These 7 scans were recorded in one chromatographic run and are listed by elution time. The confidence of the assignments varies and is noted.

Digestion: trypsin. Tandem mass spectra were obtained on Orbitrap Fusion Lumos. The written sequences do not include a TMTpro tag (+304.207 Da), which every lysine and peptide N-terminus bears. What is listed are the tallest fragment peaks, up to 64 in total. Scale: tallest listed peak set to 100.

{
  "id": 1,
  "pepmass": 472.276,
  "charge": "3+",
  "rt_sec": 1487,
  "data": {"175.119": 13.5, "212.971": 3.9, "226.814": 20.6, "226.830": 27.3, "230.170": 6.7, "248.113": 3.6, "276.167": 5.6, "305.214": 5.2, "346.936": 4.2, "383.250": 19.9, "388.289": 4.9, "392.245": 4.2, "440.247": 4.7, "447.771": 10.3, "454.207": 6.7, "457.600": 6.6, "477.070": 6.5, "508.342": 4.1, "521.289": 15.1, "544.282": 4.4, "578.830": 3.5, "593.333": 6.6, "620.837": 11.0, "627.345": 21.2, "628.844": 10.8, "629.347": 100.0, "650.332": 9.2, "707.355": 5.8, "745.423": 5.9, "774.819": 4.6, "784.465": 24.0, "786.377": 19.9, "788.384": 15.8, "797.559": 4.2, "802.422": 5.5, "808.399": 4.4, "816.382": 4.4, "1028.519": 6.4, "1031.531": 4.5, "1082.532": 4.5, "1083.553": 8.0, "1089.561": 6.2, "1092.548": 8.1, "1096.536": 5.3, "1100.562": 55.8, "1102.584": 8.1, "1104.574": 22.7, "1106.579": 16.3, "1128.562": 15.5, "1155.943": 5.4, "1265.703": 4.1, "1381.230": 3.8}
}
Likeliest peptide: DTEGKTR
ID confidence: 0.80
Other possibilities: anything else (prob. 0.20)
Explained peaks:
383.25  y4++
521.29  b2
175.12  y1
447.77  y5++
650.33  b3
707.36  b4
276.17  y2
305.21  tag ion
392.25  a1

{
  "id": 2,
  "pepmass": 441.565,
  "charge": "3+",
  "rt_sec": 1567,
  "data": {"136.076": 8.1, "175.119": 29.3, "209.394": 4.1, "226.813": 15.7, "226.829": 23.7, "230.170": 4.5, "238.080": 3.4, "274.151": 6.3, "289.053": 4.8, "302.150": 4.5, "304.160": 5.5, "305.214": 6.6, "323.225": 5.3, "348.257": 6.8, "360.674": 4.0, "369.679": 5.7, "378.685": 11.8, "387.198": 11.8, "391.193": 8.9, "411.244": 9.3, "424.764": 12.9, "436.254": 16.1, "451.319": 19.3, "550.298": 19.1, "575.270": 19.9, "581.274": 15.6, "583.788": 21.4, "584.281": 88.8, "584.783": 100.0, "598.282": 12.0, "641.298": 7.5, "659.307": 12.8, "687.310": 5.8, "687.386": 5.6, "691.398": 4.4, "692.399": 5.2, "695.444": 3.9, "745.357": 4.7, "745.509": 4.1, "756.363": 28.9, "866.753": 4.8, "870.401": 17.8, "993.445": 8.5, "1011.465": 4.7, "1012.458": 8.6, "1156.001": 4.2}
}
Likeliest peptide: MNPERSER
ID confidence: 0.95
PTMs: only the fixed ones
Molecular formula: C47[13C]7H92N16[15N]2O18S
Calculated mass: 1321.6733 Da
Explained peaks:
175.12  y1
756.36  y6-NH3
550.30  b2
870.40  y7-NH3
436.25  b1
659.31  y5-NH3
378.69  y6-NH3++
387.20  y6++
391.19  y3
305.21  tag ion
274.15  y4++
304.16  y2

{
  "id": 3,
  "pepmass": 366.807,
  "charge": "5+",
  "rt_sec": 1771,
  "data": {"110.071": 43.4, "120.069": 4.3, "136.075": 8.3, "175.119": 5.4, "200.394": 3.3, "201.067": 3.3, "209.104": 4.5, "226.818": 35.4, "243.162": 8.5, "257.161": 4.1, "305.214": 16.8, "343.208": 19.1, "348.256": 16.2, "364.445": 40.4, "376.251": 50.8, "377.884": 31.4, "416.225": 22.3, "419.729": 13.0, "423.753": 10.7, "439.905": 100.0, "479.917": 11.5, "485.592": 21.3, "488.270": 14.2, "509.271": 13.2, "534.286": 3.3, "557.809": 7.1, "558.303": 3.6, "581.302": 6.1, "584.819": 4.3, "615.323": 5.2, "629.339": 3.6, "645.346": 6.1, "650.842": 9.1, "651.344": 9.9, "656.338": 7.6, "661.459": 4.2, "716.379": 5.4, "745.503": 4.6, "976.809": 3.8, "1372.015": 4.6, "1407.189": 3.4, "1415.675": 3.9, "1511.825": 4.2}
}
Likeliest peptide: AHADREIAYRPAR
ID confidence: 0.98
PTMs: only the fixed ones
Molecular formula: C73[13C]7H129N25[15N]2O22
Calculated mass: 1828.9981 Da
Explained peaks:
439.91  y11+++
376.25  b1
110.07  imm H
377.88  y9+++
416.23  y10+++
485.59  y12+++
343.21  y3
305.21  tag ion
348.26  a1
488.27  y8++
419.73  b5-NH3++
423.75  y7++
651.34  y11-NH3++ isotope
650.84  y11-NH3++
136.08  imm Y
557.81  y9-NH3++
645.35  y5-NH3
716.38  y6-NH3
175.12  y1
615.32  y10-NH3++
209.10  internal-HA
584.82  b8++
257.16  b2++

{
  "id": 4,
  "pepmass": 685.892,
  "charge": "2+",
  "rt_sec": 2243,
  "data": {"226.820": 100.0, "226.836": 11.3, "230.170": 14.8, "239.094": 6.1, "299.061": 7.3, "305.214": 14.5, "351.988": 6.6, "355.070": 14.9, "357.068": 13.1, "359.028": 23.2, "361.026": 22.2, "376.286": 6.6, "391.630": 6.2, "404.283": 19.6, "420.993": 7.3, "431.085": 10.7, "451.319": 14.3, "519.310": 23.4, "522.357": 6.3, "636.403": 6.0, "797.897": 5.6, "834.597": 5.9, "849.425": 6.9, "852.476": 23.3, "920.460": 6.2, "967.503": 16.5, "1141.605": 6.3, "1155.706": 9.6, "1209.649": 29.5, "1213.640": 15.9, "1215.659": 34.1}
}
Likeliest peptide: no confident match

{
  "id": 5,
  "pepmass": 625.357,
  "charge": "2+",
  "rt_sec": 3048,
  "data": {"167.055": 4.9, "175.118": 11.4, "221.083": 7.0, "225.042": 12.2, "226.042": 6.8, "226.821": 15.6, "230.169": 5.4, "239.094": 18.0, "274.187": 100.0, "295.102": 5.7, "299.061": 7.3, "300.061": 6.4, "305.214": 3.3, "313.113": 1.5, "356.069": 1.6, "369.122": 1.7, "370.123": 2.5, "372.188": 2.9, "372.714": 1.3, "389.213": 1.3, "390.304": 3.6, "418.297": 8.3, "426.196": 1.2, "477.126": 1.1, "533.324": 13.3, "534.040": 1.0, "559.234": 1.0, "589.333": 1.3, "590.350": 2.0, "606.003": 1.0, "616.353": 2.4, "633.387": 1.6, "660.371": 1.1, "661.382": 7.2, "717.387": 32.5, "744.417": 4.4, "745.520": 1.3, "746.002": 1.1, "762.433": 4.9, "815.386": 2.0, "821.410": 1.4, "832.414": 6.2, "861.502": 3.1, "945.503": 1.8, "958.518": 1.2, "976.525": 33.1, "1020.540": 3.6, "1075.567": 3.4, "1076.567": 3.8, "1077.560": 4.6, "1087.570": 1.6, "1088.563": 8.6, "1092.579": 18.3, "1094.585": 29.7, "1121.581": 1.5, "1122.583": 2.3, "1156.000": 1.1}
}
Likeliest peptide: LNSLEDVR
ID confidence: 0.40
Other possibilities: IDGGTLDVR (prob. 0.05); IGDGTLDVR (prob. 0.05); anything else (prob. 0.50)
Explained peaks for the first candidate:
274.19  y2
976.53  b6
175.12  y1
418.30  b1
832.41  y7
390.30  a1
305.21  tag ion
861.50  b5
372.19  y3-NH3
616.35  precursor-H2O++
815.39  y7-NH3
389.21  y3
958.52  b6-H2O

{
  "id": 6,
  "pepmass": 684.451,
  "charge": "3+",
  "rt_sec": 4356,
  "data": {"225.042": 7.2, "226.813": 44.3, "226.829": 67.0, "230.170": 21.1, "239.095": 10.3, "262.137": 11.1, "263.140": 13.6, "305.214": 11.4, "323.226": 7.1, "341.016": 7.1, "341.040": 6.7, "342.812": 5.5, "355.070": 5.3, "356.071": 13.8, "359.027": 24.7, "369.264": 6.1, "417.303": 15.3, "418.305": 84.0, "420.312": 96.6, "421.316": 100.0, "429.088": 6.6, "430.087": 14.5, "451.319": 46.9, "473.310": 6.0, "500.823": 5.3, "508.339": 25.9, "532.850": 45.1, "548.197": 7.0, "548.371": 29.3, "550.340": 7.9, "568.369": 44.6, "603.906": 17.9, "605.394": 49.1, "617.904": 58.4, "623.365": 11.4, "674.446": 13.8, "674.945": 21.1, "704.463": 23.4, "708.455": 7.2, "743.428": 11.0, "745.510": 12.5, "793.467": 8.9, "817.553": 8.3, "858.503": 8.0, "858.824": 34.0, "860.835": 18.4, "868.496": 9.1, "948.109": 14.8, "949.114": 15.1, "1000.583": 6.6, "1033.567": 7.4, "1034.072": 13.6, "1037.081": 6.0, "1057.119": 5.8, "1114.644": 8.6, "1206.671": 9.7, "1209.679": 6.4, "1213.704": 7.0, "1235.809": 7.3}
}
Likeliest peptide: KVIDAVIVGPK
ID confidence: 0.99
PTMs: only the fixed ones
Molecular formula: C77[13C]21H170N16[15N]6O23
Calculated mass: 2050.3336 Da
Explained peaks:
617.90  b6++
605.39  y3
451.32  y1
532.85  b4++
568.37  b5++
548.37  y2
704.46  y4
674.95  b7++ isotope
674.45  b7++
305.21  tag ion
817.55  y5
369.26  b1++

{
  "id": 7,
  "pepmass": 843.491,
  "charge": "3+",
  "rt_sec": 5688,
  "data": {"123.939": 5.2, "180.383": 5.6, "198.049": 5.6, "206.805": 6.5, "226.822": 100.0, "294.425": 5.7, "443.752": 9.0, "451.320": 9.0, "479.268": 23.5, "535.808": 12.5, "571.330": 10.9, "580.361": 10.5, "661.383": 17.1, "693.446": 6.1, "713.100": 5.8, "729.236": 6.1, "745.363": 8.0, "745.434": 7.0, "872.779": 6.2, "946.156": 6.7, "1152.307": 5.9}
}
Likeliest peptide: AVADPQALAFLTGYLIEK
ID confidence: 0.60
Other possibilities: anything else (prob. 0.40)
Explained peaks:
661.38  b4
580.36  y2
451.32  y1
693.45  y3